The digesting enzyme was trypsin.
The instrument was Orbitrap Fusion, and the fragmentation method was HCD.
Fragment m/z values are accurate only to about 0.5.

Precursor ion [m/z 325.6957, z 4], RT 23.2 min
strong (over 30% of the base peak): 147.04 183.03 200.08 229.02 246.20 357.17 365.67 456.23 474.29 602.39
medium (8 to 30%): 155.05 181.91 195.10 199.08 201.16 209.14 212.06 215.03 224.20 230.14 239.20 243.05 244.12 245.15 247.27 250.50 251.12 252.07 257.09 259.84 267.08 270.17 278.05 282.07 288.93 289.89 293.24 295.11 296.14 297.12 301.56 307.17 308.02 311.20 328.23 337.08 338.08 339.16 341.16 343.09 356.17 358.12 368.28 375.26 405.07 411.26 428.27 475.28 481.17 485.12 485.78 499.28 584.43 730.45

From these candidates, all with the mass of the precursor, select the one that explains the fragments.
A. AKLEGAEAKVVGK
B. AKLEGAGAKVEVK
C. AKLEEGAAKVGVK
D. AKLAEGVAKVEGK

B. The b and y ions that match come to 9 for A, 14 for B, 9 for C and 7 for D.

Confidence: confident, 99%
Peak labels: {"147.04": "y1", "200.08": "b2", "246.20": "y2", "365.67": "y7^2+", "375.26": "y3", "456.23": "y4-H2O", "474.29": "y4", "475.28": "y4 M+1", "499.28": "b5", "602.39": "y5", "730.45": "y7"}